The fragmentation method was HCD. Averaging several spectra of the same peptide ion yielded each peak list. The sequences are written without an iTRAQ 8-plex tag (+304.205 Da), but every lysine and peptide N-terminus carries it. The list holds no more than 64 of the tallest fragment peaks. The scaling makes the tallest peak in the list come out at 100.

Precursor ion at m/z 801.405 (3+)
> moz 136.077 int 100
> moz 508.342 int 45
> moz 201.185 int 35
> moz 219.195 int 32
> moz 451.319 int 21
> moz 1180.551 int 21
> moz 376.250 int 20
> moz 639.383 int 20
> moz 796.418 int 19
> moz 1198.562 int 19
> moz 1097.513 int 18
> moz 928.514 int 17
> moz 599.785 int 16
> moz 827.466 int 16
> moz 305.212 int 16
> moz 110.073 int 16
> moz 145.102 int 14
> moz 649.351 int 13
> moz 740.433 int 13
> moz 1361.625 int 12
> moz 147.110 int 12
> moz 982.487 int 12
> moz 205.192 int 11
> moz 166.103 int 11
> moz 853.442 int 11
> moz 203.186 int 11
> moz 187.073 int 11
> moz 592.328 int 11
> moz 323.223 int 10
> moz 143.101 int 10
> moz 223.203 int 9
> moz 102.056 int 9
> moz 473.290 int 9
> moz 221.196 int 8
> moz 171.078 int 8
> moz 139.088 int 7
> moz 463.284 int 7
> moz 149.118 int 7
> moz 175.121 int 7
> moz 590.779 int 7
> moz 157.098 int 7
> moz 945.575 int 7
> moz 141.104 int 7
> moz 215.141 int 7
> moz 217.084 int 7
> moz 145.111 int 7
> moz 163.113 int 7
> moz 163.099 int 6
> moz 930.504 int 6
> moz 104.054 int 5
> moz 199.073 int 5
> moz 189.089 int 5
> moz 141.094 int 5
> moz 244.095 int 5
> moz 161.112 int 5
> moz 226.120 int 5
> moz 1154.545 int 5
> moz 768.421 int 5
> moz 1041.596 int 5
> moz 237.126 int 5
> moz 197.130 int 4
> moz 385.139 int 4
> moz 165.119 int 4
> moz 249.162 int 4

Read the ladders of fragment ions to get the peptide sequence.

The precursor, m/z 801.405 with charge state 3+, has neutral mass 2401.193 Da.

The y ladder begins at 19.018 (water plus a proton) and is read from the C-terminus:
y1 451.319: +432.301 = K(+304.21)
y2 508.342: +57.023 = G
y3 639.383: +131.041 = M
y4 740.433: +101.050 = T
y5 827.466: +87.033 = S
y6 928.514: +101.048 = T
y7 1041.596: +113.082 = L/I
From: last y ion; to: whole peptide (MH+); difference: 1360.60 = a gap, left open

b ions: N-terminus first, starting mass one proton (1.007):
b1 376.250: +375.243 = A with the terminal +304.21
b2 463.284: +87.034 = S
b3 592.328: +129.044 = E
b4 649.351: +57.023 = G
b5 796.418: +147.067 = F
b6 853.442: +57.024 = G
b7 982.487: +129.045 = E
b8 1097.513: +115.026 = D
b9 1198.562: +101.049 = T
b10 1361.625: +163.063 = Y

Assigned peptide ASEGFGEDTYLTSTMGK, theoretical mass 2401.193 Da. These steps cannot tell L from I.

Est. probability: 0.99
Assignments:
y(1) 451.32
y(2) 508.34
y(3) 639.38
y(4) 740.43
y(5) 827.47
y(6) 928.51
y(7) 1041.60
b(1) 376.25
b(2) 463.28
b(3) 592.33
b(4) 649.35
b(5) 796.42
b(6) 853.44
b(7) 982.49
b(8) 1097.51
b(9) 1198.56
b(10) 1361.63
b(9)-H2O 1180.55
a(5) 768.42
int TS-H2O 171.08
int EG 187.07
int TS 189.09
int LT-H2O 197.13
int SE-H2O 199.07
int LT 215.14
int SE 217.08
E immonium 102.06
M immonium 104.05
Y immonium 136.08
intact tag 305.21